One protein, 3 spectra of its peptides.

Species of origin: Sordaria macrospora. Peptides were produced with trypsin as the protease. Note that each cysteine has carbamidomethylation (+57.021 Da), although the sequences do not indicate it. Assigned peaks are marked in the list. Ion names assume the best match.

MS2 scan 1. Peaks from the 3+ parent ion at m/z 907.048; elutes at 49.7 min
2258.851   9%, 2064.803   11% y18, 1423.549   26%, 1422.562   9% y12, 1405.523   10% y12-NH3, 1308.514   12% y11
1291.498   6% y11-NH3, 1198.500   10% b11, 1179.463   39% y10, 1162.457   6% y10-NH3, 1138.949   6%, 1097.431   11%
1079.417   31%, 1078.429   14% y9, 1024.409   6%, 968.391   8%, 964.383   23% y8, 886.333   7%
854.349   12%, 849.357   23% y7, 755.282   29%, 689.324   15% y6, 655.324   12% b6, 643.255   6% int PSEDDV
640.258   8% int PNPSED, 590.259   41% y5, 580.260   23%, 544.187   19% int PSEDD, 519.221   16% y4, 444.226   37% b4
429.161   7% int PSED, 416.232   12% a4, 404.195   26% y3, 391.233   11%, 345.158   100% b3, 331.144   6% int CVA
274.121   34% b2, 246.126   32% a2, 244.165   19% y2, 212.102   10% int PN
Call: CIAVPNPSEDDVNETNDCVADCPK [0.99]

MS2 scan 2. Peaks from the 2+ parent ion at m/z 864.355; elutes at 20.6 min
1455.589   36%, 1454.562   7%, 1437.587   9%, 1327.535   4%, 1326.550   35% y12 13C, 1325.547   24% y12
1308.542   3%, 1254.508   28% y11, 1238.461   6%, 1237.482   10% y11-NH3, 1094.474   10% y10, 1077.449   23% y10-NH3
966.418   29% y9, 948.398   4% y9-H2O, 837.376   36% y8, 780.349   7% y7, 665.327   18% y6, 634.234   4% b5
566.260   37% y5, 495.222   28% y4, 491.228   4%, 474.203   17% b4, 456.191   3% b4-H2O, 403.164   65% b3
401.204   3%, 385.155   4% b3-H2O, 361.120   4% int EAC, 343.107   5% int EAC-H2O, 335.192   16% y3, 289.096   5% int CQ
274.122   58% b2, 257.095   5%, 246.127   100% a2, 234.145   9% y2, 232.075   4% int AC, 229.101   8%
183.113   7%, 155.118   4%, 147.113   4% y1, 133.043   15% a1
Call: CLEACQEGDVACTSK [0.99]

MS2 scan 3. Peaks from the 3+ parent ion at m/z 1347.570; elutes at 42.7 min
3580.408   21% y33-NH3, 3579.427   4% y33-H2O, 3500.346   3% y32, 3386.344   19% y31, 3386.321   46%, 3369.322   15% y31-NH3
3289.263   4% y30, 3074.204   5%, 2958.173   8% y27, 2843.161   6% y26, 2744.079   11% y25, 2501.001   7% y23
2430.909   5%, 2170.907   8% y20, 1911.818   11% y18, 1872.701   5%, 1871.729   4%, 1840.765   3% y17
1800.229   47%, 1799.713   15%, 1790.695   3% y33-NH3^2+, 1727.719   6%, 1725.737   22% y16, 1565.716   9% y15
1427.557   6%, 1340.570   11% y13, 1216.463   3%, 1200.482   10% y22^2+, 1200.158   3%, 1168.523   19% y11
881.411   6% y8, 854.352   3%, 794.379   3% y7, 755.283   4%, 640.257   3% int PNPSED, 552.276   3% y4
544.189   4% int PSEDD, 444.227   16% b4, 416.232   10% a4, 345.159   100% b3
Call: CIAVPNPSEDDVNETNDCVADCPKGDGTESGNANYQK [0.99]

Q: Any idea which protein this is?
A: Uncharacterized protein (SMACR_04854, A0A8S9A155).

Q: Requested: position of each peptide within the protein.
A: CLEACQEGDVACTSK (39-53), CIAVPNPSEDDVNETNDCVADCPK (54-77), CIAVPNPSEDDVNETNDCVADCPKGDGTESGNANYQK (54-90).

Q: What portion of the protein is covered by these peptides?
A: 26% (52 of 198 residues).